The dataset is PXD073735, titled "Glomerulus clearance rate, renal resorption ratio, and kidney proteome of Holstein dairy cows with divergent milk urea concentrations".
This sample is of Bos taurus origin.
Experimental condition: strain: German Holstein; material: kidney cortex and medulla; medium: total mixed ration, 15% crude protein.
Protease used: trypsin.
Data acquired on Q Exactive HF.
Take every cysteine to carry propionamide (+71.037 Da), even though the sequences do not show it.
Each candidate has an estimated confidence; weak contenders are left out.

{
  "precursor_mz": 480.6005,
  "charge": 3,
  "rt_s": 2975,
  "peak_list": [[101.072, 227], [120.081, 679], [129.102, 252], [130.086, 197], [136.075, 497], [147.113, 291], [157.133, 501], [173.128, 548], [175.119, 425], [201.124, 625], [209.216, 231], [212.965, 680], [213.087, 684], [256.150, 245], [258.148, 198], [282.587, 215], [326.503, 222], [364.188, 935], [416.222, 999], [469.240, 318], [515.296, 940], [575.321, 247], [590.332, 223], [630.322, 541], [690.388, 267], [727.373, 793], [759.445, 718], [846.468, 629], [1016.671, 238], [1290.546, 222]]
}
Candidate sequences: {"ITVQSALPDVGSPR": "90%"}
Modified residues: none | Calculated mass: 1438.7780 Da | Mass error: +1.2 ppm | From protein: Kinesin family member 13B (KIF13B, A0A3Q1NM85) | Residues: 1625-1638 | Precursor neutral mass: 1438.780 Da
Labelled peaks: 175.12 = y1; 416.22 = y4; 515.30 = y5; 258.15 = y5(2+); 630.32 = y6; 727.37 = y7; 364.19 = y7(2+); 101.07 = Imm-Q